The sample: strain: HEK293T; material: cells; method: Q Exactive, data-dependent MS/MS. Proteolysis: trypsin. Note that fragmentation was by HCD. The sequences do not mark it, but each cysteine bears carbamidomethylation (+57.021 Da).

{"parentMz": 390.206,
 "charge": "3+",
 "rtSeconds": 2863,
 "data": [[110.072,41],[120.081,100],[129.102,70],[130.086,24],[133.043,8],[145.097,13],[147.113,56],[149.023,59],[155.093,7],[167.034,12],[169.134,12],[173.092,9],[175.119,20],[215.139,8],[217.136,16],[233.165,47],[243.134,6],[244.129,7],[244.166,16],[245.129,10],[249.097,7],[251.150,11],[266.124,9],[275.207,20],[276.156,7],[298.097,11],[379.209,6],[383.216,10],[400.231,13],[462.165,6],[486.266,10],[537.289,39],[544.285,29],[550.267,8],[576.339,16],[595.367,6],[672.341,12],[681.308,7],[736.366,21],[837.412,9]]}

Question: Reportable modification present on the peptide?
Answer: Negative.

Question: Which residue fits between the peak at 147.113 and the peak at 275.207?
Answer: The distance between the peaks is 128.094, which fits the residue mass of lysine (K), 128.095.

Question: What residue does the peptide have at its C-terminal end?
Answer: The residue is lysine (K).

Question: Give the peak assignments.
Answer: {"147.113": "y1+ +K", "275.207": "y2+ +K", "576.339": "y5+ +SVD", "736.366": "y6+ +C", "837.412": "y7+ +T", "129.102": "y1-H2O+", "130.086": "y1-NH3+", "233.165": "a2+", "462.165": "int(CSVD)", "120.081": "F immonium", "133.043": "C(cam) immonium"}

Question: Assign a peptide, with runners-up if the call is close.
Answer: FIATCSVDKK, confident